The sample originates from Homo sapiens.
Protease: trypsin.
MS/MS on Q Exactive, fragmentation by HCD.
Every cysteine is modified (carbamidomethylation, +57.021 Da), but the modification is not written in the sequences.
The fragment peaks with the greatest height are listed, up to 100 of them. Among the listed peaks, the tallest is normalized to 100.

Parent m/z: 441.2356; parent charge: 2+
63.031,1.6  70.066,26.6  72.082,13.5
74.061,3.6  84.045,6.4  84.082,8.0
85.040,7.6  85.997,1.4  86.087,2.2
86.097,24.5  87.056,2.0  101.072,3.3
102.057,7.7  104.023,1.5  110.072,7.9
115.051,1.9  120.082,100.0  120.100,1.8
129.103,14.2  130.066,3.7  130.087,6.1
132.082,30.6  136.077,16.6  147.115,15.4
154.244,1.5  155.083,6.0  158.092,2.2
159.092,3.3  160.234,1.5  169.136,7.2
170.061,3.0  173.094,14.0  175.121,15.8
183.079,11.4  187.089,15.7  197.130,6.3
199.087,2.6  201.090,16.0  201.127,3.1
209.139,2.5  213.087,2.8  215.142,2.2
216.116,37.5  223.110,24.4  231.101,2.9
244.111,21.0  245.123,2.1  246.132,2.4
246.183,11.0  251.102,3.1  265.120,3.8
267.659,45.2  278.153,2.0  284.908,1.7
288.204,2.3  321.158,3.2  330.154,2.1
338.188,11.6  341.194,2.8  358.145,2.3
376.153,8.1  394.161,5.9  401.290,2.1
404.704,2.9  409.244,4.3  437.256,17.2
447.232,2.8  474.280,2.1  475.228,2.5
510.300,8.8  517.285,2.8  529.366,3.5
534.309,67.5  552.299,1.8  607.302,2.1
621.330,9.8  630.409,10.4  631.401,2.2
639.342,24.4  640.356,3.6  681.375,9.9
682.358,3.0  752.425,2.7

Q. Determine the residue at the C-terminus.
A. R, arginine.

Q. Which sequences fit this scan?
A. EAFPVYR - 0.98

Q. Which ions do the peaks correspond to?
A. 120.082 is imm(F), 534.309 is y4, 267.659 is y4++, 70.066 is imm(P), 437.256 is y3, 136.077 is imm(Y), 201.090 is b2, 175.121 is y1, 173.094 is a2, 72.082 is imm(V), 338.188 is y2, 183.079 is b2-H2O, 681.375 is y5, 102.057 is a1, 169.136 is int(PV-CO), 84.045 is imm(E-H2O), 197.130 is int(PV), 321.158 is y2-NH3, 341.194 is y5++, 517.285 is y4-NH3, 752.425 is y6, 158.092 is y1-NH3

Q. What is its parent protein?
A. NADH dehydrogenase [ubiquinone] iron-sulfur protein 3, mitochondrial (NDUFS3, O75489), residues 240 to 246.

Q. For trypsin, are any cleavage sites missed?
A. Zero missed sites.